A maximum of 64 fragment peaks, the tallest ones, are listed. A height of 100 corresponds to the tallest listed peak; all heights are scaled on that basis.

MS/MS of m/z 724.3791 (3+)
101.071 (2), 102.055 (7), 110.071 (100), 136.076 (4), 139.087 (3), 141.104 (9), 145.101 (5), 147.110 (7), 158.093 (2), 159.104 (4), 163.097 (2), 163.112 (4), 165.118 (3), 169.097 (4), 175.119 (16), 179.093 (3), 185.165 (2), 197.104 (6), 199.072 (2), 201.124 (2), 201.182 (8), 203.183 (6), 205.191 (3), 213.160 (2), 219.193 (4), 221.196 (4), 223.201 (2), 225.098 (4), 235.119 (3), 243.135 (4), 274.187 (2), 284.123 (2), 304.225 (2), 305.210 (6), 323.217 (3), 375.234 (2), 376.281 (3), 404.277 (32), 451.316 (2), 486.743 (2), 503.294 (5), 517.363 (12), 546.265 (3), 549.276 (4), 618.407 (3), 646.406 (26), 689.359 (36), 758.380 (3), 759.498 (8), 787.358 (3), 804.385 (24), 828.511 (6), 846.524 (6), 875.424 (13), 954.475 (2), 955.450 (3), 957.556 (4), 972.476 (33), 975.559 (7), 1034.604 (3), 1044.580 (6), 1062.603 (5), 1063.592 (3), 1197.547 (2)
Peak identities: y1 +R (175.119), y2 +V (274.187), y3 +T (375.234), y4 +Q (503.294), y6 +GE (689.359), y7 +N(deam) (804.385), y8 +A (875.424), y9 +P (972.476), y9^2 (486.743), b1 +(itraq8)-V (404.277), b2 +L (517.363), b3 +E (646.406), b4 +L (759.498), b5 +S (846.524), b6 +E (975.559), b7 +S (1062.603), y1-17 (158.093), y7-17 (787.358), y9-18 (954.475), y9-17 (955.450), y10-18^2 (546.265), b5-18 (828.511), b6-18 (957.556), b7-18 (1044.580), a1 (376.281), a3 (618.407), a7 (1034.604), PA-28 internal (141.104), PA internal (169.097), SH-28 internal (197.104), LS internal (201.124), SH internal (225.098), HP internal (235.119), LE internal (243.135), PAN(deam) internal (284.123), immonium Q (101.071), immonium E (102.055), immonium H (110.071)
Candidates:
1) (itraq8)-VLELSESHPAN(deam)GEQTVR - 99%
Modifications: an iTRAQ 8-plex tag on the N-terminus and deamidation on N11
Precursor mass error: -0.8 ppm
Cleavages seen: 15 of 16
Species: Capra hircus
Observed mass: 2170.115 Da

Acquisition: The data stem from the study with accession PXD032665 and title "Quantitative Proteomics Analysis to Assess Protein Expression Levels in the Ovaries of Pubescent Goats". The sample was sourced from Capra hircus. Sample details: strain: Anhui white goat; material: ovary; itraq mix: prepubertal and pubertal ovaries. Protein digestion was performed with trypsin. The measurements were made on Q Exactive HF.